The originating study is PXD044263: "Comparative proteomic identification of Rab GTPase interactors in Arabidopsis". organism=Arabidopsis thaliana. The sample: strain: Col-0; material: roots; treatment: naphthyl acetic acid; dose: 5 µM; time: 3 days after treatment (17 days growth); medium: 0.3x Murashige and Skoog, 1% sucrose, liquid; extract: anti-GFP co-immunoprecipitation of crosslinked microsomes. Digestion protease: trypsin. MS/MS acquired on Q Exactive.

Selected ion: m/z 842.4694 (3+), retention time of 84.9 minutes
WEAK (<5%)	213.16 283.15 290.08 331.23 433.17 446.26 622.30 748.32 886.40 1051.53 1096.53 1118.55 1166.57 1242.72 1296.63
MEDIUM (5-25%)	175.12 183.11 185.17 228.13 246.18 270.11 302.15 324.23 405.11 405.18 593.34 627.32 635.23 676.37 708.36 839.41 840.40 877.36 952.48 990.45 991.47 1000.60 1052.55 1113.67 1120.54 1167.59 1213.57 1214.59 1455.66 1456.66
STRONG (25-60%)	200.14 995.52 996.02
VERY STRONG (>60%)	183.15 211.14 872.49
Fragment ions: 246.18 = y2 +VK; 676.37 = y6; 872.49 = y8 +PV; 1000.60 = y9 +K; 1113.67 = y10 +L; 1242.72 = y11 +E; 995.52 = y18++; 213.16 = b2 +VI; 185.17 = a2; 996.02 = y18++ 13C
Peptide: VIPIIPGDYSDLELKPVGMLEVK
Confidence: 0.90
Chemical formula: C117H193N25O34S
Theoretical neutral mass: 2524.3862 Da
Precursor mass error: +0.0 ppm
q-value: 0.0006
Precursor neutral mass: 2524.386 Da
Stretches of unproven order: V1-I2, P3-I5, P6-L12, P16-V17, G18-E21, V22-K23
Probably mixed in: NIC[+57.0215]EDVLMDFDALK (2+), giving 228.13 = b2; 331.23 = y3; 446.26 = y4; 593.34 = y5; 708.36 = y6; 839.41 = y7; 952.48 = y8; 1455.66 = y12